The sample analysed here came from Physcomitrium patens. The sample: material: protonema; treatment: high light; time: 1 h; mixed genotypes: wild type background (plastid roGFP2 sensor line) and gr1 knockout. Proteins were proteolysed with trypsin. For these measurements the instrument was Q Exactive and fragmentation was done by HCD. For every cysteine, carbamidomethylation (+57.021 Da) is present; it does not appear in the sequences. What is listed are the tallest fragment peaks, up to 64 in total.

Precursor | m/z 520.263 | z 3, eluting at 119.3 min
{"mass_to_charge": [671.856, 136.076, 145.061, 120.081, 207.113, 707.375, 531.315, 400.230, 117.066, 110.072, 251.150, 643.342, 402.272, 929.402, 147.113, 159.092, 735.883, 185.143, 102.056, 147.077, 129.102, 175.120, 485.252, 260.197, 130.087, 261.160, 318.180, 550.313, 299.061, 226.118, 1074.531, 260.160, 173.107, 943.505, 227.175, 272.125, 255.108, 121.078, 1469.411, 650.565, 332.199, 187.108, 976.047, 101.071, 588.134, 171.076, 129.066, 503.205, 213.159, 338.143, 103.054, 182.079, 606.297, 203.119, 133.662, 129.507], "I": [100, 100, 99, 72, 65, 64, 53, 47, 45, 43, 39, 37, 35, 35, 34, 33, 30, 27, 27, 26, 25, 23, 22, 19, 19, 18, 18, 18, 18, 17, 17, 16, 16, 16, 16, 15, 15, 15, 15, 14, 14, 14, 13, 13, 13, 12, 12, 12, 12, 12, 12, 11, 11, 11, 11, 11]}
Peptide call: AYLHAEEDVEAALK
Est. probability: 99%
Next best: n/a
Chemical formula: C69H107N17O24; Theoretical neutral mass: 1557.7675 Da; Source protein: Magnesium-protoporphyrin IX methyltransferase C-terminal domain-containing protein (LOC112289849, A0A2K1JS35); Species: Physcomitrium patens; Precursor neutral mass: 1557.767 Da; Stretches of unproven order: A1-L3, A5-D8
Matched peaks: 102.056 Imm-E, 110.072 Imm-H, 129.102 y1-H2O, 130.087 y1-NH3, 136.076 Imm-Y, 147.113 y1, 207.113 a2, 260.197 y2, 272.125 internal EAA, 402.272 y4, 485.252 b4, 531.315 y5, 606.297 y11++, 929.402 b8, 1074.531 y10